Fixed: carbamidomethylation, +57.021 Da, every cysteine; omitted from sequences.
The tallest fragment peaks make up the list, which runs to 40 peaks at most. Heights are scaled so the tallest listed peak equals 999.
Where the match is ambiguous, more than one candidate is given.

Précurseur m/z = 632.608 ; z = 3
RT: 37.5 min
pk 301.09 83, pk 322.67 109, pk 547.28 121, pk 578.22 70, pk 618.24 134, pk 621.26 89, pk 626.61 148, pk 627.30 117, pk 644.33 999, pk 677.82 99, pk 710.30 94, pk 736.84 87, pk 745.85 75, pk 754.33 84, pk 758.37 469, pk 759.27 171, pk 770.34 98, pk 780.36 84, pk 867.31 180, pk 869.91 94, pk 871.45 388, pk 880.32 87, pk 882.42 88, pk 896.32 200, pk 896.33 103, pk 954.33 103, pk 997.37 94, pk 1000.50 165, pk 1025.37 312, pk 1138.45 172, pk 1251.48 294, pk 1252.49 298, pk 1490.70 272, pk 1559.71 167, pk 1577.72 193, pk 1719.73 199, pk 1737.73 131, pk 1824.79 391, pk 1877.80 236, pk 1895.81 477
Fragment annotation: 547.28 y3 +WWR; 644.33 y4 +P; 322.67 y4²⁺; 758.37 y5 +N; 871.45 y6 +L; 1000.50 y7 +E; 1490.70 y11; 745.85 y11²⁺; 1577.72 y12 +S; 1737.73 y13 +C; 1824.79 y14 +S; 759.27 b7; 896.33 b8 +H; 1025.37 b9 +E; 1138.45 b10 +L; 1252.49 b11 +N; 627.30 y4-NH3; 736.84 y11-H2O²⁺; 1559.71 y12-H2O; 780.36 y12-H2O²⁺; 1719.73 y13-H2O; 301.09 b3-H2O; 618.24 b11-NH3²⁺; 626.61 precursor-H2O³⁺; 1895.81 precursor
Rank 1: ASCSHTDHELNPWWR
Est. probability: 0.99
Also possible: none found
Modified residues: only the fixed ones
Elemental formula: C82H114N26O25S
Cleavages seen: 10 of 14
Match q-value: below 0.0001
Precursor neutral mass: 1894.802 Da
Order taken from the database: H5-D7, W13-R15

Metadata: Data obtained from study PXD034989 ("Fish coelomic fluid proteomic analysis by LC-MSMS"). The protease used was trypsin. The experiment used timsTOF Pro as its mass spectrometer.